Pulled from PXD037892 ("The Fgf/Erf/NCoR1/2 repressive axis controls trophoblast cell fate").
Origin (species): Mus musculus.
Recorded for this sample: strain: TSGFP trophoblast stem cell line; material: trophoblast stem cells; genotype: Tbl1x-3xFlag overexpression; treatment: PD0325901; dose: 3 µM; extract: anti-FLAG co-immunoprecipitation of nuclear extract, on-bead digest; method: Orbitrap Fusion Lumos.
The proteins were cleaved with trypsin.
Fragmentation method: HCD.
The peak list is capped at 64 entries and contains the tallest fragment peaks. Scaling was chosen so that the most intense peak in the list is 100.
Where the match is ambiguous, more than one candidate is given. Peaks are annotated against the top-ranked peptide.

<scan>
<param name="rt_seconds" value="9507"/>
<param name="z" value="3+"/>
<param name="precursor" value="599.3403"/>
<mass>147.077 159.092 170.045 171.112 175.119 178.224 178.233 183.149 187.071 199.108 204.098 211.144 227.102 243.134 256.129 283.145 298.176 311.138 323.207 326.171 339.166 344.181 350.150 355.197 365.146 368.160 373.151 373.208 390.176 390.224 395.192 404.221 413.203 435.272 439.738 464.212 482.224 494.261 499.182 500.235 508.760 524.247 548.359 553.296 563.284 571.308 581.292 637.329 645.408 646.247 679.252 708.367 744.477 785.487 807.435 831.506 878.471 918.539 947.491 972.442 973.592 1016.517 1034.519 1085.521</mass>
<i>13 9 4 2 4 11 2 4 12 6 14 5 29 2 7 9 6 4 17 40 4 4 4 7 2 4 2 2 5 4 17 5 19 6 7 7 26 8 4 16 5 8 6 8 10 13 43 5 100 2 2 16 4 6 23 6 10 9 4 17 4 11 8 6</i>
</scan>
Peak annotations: y1+ (175.119), y5++ (323.207), b8++ (404.221), y3+ (435.272), b9++ (439.738), b5+ (524.247), y4+ (548.359), b6+ (637.329), y5+ (645.408), b7+ (708.367), y6+ (744.477), b8+ (807.435), y7+ (831.506), b9+ (878.471), y8+ (918.539), b10-H2O+ (947.491), b11-H2O+ (1034.519)
Proposed peptides: {"SDLHALAVASSVPLLFR": "99%"}
Share of listed intensity explained: 35%
Species: Mus musculus
Measured neutral mass: 1794.999 Da